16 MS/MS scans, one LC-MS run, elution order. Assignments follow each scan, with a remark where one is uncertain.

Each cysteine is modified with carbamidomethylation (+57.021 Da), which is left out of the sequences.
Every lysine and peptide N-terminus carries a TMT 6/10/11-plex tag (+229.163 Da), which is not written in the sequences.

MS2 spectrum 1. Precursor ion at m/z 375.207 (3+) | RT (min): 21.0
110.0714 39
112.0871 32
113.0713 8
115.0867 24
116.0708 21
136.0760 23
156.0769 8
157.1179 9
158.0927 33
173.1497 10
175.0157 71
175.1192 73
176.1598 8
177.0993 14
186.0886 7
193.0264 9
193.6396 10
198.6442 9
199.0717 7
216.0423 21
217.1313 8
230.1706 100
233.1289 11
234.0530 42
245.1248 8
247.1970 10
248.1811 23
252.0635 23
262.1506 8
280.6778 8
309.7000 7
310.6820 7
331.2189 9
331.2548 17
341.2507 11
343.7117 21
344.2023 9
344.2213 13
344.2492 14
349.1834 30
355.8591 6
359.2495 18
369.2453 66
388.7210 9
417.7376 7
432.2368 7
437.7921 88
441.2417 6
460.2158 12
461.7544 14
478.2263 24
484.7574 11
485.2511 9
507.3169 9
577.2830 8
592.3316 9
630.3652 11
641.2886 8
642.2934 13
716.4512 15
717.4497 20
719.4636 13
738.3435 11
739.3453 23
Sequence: RPYESSR [near certain, 99%]
Assignments: 175.1192 y1; 262.1506 y2; 349.1834 y3; 478.2263 y4; 641.2886 y5; 738.3435 y6; 193.6396 b1²⁺; 158.0927 y1-NH3; 245.1248 y2-NH3; 460.2158 y4-H2O; 112.0871 imm R-NH3; 136.0760 imm Y; 230.1706 tag ion

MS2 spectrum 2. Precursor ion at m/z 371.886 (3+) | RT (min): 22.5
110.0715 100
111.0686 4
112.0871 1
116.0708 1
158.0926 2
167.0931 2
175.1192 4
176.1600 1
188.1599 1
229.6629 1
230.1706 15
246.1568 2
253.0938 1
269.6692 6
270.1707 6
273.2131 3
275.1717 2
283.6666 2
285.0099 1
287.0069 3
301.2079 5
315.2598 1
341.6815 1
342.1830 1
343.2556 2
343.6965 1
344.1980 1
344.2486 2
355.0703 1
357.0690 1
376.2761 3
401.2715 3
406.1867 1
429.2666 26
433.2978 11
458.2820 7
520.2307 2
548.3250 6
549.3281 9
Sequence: AAGHDGK [very likely, 95%]
Assignments: 376.2761 y1; 433.2978 y2; 548.3250 y3; 301.2079 b1; 429.2666 b3; 283.6666 b4²⁺; 273.2131 a1; 344.2486 a2; 401.2715 a3; 253.0938 internal HD; 110.0715 imm H; 230.1706 tag ion

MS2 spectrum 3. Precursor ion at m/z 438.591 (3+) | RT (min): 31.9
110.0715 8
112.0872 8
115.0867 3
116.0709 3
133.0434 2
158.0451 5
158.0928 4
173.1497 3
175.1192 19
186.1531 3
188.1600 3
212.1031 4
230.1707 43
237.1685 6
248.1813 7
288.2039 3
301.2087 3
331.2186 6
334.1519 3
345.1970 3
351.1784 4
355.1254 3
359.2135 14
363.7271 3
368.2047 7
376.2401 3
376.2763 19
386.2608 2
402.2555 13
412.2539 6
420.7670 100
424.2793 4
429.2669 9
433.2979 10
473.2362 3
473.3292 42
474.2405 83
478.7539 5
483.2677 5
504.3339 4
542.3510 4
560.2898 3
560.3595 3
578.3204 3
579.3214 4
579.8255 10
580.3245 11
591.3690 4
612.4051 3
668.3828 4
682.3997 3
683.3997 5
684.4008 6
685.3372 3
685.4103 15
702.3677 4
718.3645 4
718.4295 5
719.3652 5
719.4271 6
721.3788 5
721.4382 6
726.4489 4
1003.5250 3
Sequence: EDPNRPK [near certain, 99%]
Assignments: 376.2763 y1; 473.3292 y2; 237.1685 y2²⁺; 420.7670 y5²⁺; 359.2135 b1; 474.2405 b2; 685.3372 b4; 612.4051 y3-NH3; 726.4489 y4-NH3; 363.7271 y4-NH3²⁺; 412.2539 y5-NH3²⁺; 331.2186 a1; 212.1031 internal PN; 368.2047 internal PNR; 112.0872 imm R-NH3; 230.1707 tag ion

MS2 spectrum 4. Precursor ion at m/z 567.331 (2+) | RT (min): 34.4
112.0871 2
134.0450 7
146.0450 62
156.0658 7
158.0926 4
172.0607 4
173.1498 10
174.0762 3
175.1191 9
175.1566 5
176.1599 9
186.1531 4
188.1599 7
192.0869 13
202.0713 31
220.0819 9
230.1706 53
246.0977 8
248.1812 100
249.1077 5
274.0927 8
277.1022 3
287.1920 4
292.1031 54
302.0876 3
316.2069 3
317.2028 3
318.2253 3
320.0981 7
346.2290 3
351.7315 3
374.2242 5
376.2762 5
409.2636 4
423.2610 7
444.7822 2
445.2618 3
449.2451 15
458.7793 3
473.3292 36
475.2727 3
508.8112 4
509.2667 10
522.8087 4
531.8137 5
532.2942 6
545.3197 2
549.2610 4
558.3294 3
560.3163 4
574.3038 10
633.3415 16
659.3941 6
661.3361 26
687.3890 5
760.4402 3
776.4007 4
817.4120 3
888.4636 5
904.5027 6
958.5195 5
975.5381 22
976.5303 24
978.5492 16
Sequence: GSGTEPK [likely, 80%] or GSTGEPK [long shot, 10%]
The order of two neighbouring residues is in doubt.
Assignments for the leading candidate: 376.2762 y1; 473.3292 y2; 760.4402 y5; 287.1920 b1; 374.2242 b2; 532.2942 b4; 661.3361 b5; 346.2290 a2; 633.3415 a5; 558.3294 p-H2O²⁺; 230.1706 tag ion

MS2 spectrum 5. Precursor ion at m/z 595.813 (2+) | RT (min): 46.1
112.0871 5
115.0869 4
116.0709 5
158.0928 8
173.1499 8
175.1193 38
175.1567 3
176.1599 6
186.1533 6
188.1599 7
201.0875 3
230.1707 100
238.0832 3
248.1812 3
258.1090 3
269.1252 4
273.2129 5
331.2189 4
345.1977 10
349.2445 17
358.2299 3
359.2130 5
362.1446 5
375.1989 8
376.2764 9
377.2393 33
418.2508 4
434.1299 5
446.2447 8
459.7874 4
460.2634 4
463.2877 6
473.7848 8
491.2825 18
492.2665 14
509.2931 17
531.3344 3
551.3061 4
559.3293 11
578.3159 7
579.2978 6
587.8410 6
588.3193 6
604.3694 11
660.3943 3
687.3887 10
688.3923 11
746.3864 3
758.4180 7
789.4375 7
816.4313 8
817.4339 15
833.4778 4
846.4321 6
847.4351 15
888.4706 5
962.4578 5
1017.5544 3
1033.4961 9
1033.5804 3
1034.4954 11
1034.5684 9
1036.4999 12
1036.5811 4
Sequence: DTLQEAER [near certain, 98%]
Assignments: 175.1193 y1; 375.1989 y3; 846.4321 y7; 345.1977 b1; 446.2447 b2; 559.3293 b3; 687.3887 b4; 816.4313 b5; 158.0928 y1-NH3; 418.2508 a2; 531.3344 a3; 112.0871 imm R-NH3; 230.1707 tag ion

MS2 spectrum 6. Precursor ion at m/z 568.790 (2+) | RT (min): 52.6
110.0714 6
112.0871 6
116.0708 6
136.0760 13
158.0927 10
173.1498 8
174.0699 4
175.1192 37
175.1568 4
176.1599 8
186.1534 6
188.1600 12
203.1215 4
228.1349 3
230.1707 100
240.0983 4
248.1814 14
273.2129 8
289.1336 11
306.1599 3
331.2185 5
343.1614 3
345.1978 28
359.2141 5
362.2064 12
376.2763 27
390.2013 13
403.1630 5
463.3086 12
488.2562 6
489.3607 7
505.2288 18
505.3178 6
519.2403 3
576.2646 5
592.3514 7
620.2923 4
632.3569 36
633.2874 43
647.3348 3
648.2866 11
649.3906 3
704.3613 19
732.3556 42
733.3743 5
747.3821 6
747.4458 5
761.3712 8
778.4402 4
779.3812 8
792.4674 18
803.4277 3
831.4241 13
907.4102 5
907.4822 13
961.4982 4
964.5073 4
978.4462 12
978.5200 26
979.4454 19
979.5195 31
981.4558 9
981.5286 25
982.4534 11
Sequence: CDAGVVMR [near certain, 99%]
Assignments: 175.1192 y1; 306.1599 y2; 632.3569 y6; 747.3821 y7; 390.2013 b1; 505.2288 b2; 576.2646 b3; 633.2874 b4; 732.3556 b5; 831.4241 b6; 158.0927 y1-NH3; 289.1336 y2-NH3; 362.2064 a1; 704.3613 a5; 803.4277 a6; 228.1349 internal AGV; 343.1614 internal DAGV; 112.0871 imm R-NH3; 230.1707 tag ion

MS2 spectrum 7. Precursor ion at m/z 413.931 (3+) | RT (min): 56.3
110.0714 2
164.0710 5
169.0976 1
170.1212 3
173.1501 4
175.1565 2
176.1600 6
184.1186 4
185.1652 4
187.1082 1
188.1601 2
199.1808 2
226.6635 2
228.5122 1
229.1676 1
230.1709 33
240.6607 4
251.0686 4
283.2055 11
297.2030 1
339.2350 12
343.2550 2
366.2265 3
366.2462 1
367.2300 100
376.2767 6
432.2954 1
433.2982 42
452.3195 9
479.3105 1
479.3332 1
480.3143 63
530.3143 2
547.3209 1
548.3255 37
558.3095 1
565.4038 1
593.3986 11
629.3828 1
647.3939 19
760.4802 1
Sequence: HIIVDGK [near certain, 99%]
Assignments: 376.2767 y1; 433.2982 y2; 548.3255 y3; 647.3939 y4; 760.4802 y5; 367.2300 b1; 184.1186 b1²⁺; 480.3143 b2; 240.6607 b2²⁺; 593.3986 b3; 297.2030 b3²⁺; 530.3143 y3-H2O; 629.3828 y4-H2O; 339.2350 a1; 452.3195 a2; 565.4038 a3; 110.0714 imm H; 230.1709 tag ion

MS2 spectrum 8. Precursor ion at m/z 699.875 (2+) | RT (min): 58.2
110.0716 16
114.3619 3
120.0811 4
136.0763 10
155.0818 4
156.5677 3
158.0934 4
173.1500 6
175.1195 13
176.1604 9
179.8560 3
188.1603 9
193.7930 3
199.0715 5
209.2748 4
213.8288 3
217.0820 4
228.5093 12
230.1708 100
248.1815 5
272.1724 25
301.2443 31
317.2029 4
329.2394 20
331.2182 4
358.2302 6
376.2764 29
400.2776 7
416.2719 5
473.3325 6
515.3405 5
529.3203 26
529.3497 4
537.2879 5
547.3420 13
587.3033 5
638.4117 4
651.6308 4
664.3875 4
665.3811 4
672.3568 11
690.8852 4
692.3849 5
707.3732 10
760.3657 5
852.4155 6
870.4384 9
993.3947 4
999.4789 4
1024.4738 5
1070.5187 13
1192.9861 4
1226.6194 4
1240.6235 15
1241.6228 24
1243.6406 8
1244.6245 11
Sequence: VAEYCGNK [near certain, 99%]
Assignments: 376.2764 y1; 547.3420 y3; 707.3732 y4; 870.4384 y5; 999.4789 y6; 1070.5187 y7; 329.2394 b1; 400.2776 b2; 529.3203 b3; 692.3849 b4; 852.4155 b5; 301.2443 a1; 664.3875 a4; 136.0763 imm Y; 230.1708 tag ion

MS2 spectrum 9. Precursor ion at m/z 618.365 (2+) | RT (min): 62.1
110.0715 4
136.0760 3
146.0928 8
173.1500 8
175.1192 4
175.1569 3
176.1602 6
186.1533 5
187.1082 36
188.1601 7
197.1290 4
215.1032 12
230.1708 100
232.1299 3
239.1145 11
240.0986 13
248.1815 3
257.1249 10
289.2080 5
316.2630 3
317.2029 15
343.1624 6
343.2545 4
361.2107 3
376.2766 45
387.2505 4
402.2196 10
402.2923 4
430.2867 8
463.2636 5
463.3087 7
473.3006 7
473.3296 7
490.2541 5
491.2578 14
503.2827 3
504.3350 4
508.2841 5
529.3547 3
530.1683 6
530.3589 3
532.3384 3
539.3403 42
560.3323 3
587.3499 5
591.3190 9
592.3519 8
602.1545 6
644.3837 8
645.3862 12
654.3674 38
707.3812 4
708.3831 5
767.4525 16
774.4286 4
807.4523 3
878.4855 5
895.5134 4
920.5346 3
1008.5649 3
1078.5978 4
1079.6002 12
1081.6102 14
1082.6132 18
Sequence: SLVDESK [very likely, 95%]
Assignments: 376.2766 y1; 463.3087 y2; 592.3519 y3; 707.3812 y4; 317.2029 b1; 430.2867 b2; 529.3547 b3; 644.3837 b4; 289.2080 a1; 402.2923 a2; 230.1708 tag ion

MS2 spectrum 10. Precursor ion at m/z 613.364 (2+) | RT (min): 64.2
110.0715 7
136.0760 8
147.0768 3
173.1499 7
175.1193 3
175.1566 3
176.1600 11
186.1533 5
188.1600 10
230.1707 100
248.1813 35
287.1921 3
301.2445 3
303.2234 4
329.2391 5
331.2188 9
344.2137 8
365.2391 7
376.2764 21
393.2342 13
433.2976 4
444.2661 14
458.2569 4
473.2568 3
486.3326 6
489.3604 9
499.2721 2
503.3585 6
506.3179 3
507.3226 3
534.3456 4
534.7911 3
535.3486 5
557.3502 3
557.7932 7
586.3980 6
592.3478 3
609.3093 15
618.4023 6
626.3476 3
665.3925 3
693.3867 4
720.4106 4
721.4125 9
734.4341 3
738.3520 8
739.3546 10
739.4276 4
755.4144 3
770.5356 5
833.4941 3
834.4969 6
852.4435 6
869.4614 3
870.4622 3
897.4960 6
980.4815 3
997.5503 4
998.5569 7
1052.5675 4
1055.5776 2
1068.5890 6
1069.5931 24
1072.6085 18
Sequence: YLGETGK [very likely, 90%]
Assignments: 376.2764 y1; 433.2976 y2; 534.3456 y3; 720.4106 y5; 833.4941 y6; 393.2342 b1; 506.3179 b2; 365.2391 a1; 535.3486 a3; 136.0760 imm Y; 230.1707 tag ion

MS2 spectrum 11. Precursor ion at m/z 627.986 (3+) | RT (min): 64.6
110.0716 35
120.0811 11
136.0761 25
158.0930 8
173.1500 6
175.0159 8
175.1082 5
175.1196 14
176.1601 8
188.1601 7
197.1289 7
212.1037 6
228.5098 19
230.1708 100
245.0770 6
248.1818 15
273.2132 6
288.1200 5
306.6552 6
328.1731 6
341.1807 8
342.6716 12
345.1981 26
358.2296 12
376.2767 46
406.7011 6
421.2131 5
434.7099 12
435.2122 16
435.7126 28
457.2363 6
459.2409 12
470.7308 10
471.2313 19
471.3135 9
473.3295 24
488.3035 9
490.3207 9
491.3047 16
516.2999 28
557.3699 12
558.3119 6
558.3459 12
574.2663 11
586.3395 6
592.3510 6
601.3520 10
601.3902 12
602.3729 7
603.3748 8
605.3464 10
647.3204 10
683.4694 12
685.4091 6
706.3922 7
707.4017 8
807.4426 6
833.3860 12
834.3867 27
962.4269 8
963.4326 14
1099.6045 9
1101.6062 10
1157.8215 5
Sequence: DNSTADELTTNDK [near certain, 99%]
Assignments: 376.2767 y1; 491.3047 y2; 605.3464 y3; 706.3922 y4; 807.4426 y5; 345.1981 b1; 459.2409 b2; 647.3204 b4; 833.3860 b6; 962.4269 b7; 230.1708 tag ion

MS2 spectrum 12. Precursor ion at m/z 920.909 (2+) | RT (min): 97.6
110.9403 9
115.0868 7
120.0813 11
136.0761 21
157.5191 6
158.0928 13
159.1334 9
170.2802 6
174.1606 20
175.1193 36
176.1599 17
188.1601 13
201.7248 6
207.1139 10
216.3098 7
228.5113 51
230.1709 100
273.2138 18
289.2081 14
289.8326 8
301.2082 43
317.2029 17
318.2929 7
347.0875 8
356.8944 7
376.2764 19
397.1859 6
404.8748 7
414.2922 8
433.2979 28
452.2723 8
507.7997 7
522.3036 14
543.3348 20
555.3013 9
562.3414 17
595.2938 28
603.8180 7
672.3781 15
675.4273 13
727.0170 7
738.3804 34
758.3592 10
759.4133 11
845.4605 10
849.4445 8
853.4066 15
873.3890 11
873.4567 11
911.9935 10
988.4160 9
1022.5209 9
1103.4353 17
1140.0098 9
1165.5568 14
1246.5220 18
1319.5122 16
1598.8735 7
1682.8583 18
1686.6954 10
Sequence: SYDYDDDSEISFR [near certain, 99%]
Assignments: 175.1193 y1; 522.3036 y4; 738.3804 y6; 853.4066 y7; 1246.5220 y10; 317.2029 b1; 595.2938 b3; 758.3592 b4; 873.3890 b5; 988.4160 b6; 1103.4353 b7; 1319.5122 b9; 158.0928 y1-NH3; 289.2081 a1; 452.2723 a2; 120.0813 imm F; 136.0761 imm Y; 230.1709 tag ion

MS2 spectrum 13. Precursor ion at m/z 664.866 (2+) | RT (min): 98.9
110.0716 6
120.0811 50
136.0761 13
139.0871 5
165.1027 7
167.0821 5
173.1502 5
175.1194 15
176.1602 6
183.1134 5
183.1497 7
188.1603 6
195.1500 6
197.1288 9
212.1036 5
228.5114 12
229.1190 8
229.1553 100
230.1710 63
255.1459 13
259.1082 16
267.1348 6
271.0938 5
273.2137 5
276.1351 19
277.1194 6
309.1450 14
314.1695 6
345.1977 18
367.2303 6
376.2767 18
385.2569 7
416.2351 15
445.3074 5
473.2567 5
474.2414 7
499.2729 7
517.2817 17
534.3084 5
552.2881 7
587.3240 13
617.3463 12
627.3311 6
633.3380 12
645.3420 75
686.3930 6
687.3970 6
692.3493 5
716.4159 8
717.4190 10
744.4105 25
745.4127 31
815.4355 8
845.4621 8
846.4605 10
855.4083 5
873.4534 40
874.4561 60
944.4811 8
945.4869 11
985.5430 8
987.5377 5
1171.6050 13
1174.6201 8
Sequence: DELVEELPR [very likely, 90%]
Assignments: 175.1194 y1; 385.2569 y3; 345.1977 b1; 474.2414 b2; 587.3240 b3; 686.3930 b4; 815.4355 b5; 944.4811 b6; 255.1459 y2-NH3; 230.1710 tag ion

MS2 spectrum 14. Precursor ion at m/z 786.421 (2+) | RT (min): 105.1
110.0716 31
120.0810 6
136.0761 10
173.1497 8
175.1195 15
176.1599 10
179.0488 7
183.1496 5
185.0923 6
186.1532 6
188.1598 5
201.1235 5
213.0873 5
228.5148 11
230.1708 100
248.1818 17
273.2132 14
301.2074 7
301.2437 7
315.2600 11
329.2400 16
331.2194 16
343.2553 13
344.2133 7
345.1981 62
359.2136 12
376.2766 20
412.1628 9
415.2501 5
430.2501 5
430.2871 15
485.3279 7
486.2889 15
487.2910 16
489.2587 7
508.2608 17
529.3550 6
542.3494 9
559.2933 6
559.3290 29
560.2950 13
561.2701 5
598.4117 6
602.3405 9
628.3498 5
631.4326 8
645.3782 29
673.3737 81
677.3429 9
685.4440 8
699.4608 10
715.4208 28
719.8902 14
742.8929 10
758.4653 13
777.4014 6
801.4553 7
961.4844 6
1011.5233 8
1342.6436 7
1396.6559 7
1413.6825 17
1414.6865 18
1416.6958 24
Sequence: ESLIECPPLER [very likely, 90%]
Assignments: 175.1195 y1; 359.2136 b1; 559.3290 b3; 801.4553 b5; 961.4844 b6; 331.2194 a1; 230.1708 tag ion

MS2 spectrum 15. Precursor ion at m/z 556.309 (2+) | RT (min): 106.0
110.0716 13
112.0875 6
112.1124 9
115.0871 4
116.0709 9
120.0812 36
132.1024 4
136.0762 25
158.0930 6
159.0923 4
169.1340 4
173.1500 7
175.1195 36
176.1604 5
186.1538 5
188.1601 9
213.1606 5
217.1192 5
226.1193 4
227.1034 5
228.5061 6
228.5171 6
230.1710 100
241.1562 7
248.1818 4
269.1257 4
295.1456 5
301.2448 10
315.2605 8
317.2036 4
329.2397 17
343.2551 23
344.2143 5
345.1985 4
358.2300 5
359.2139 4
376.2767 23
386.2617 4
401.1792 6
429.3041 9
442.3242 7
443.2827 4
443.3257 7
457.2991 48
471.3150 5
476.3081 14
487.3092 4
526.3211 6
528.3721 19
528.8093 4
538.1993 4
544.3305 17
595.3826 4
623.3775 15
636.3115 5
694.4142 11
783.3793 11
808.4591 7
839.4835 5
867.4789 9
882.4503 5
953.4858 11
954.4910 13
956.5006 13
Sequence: VFFANER [near certain, 98%]
Assignments: 175.1195 y1; 636.3115 y5; 783.3793 y6; 329.2397 b1; 476.3081 b2; 623.3775 b3; 694.4142 b4; 808.4591 b5; 158.0930 y1-NH3; 401.1792 y3-NH3; 301.2448 a1; 595.3826 a3; 112.0875 imm R-NH3; 120.0812 imm F; 230.1710 tag ion

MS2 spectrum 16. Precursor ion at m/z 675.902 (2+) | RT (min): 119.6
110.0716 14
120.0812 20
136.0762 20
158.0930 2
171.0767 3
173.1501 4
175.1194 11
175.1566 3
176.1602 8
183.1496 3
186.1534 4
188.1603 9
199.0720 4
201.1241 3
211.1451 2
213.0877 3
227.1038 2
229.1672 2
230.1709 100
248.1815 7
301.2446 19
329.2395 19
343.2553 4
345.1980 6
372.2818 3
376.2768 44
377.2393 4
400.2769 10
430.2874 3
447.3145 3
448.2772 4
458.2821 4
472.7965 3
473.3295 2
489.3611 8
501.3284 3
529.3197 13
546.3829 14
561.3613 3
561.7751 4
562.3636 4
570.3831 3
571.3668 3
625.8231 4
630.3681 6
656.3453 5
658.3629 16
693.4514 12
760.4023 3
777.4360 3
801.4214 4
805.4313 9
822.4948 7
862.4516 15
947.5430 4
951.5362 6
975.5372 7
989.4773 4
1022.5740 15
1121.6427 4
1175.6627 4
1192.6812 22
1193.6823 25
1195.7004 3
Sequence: VAEEFGIK [near certain, 99%]
Assignments: 376.2768 y1; 489.3611 y2; 546.3829 y3; 693.4514 y4; 822.4948 y5; 951.5362 y6; 1022.5740 y7; 329.2395 b1; 400.2769 b2; 529.3197 b3; 658.3629 b4; 805.4313 b5; 862.4516 b6; 975.5372 b7; 301.2446 a1; 372.2818 a2; 501.3284 a3; 630.3681 a4; 777.4360 a5; 947.5430 a7; 120.0812 imm F; 230.1709 tag ion

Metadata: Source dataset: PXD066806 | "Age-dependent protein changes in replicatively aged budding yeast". The sample is from Saccharomyces cerevisiae. Nuclei isolated with a kit, bead-beaten in urea buffer, reduced, alkylated, methanol/chloroform precipitated, trypsin digested, C18 desalted, TMT labelled and pooled; nano C18 LC, 2 h gradient, Q Exactive HF-X, HCD MS2. Sample details: strain: BY4743 (diploid); material: isolated nuclei. Protease for the digest: trypsin.